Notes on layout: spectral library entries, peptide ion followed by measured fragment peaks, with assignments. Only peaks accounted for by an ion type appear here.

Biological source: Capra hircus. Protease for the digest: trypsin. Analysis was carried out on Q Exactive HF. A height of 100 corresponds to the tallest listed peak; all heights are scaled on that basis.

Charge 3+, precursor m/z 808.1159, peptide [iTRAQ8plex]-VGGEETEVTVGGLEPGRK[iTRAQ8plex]
[
1317.779; 40% "y10+"
1216.734; 28% "y9+"
1117.659; 91% "y8+"
1105.567; 20% "b8+"
1006.499; 59% "b7+"
877.452; 24% "b6+"
859.435; 21% "b6-H2O+"
776.402; 30% "b5+"
761.490; 82% "y4+"
744.464; 30% "y4-NH3+"
647.361; 26% "b4+"
461.300; 24% "b2+"
451.313; 24% "y1+"
404.278; 100% "b1+"
381.249; 33% "y4++"
376.282; 22% "a1+"
102.055; 39% "E immonium"
]
Estimated confidence: very strong, 99%

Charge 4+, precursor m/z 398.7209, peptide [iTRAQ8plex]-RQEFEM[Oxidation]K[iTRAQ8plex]
[
718.415; 9% "b3+"
701.382; 5% "b3-NH3+"
497.766; 31% "b5++"
488.768; 6% "b5-H2O++"
461.307; 5% "b1+"
451.317; 14% "y1+"
433.242; 34% "b4++"
359.710; 100% "b3++"
305.209; 7% "cleaved tag"
295.190; 10% "b2++"
231.159; 12% "b1++"
102.055; 31% "E immonium"
]
Estimated confidence: very strong, 99%